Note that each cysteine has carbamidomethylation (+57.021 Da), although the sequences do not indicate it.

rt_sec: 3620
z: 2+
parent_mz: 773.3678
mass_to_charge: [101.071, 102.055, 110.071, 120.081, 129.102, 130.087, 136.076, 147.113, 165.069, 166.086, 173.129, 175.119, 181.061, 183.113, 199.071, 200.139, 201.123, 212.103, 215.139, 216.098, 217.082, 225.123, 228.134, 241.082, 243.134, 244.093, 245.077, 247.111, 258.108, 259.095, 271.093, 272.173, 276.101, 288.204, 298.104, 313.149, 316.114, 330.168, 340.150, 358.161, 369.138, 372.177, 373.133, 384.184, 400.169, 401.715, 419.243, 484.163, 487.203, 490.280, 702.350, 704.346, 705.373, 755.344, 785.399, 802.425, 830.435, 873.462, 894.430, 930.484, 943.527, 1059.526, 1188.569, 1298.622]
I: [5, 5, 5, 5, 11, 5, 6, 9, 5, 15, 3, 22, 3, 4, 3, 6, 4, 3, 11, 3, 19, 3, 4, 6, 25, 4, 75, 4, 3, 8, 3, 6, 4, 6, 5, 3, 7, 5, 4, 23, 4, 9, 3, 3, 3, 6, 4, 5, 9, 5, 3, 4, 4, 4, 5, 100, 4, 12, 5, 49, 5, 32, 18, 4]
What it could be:
1. DELEEGAPSQAMLR - 0.99
Mods: none
Calculated mass: 1544.7141 Da
Precursor error: +4.5 ppm
Explained intensity: 76%
Bonds covered: 11 of 13
Taxon: Homo sapiens
Neutral mass: 1544.721 Da
Order taken from the database: D1-E2, S9-Q10
Peak labels: 101.071: immonium Q | 102.055: immonium E | 175.119: y1 | 215.139: int(EL-CO) | 216.098: int(SQ) | 217.082: a2 | 225.123: int(EL-H2O) | 241.082: int(EE-H2O) | 243.134: int(EL) | 245.077: b2 | 258.108: int(EGA) | 259.095: int(EE) | 288.204: y2 | 298.104: int(EEG-H2O) | 313.149: int(PSQ) | 316.114: int(EEG) | 330.168: a3 | 340.150: b3-H2O | 358.161: b3 | 372.177: int(ELE) | 401.715: y7 2+ | 419.243: y3 | 487.203: b4 | 490.280: y4 | 705.373: y6 | 785.399: y7-NH3 | 802.425: y7 | 873.462: y8 | 930.484: y9 | 1059.526: y10 | 1188.569: y11

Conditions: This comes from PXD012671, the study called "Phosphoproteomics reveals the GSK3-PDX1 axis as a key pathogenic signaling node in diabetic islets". The study's record names Homo sapiens and Mus musculus. Recorded for this sample: material: pancreatic islets. Digestion was done with trypsin. The instrument was Q Exactive, and the fragmentation method was HCD.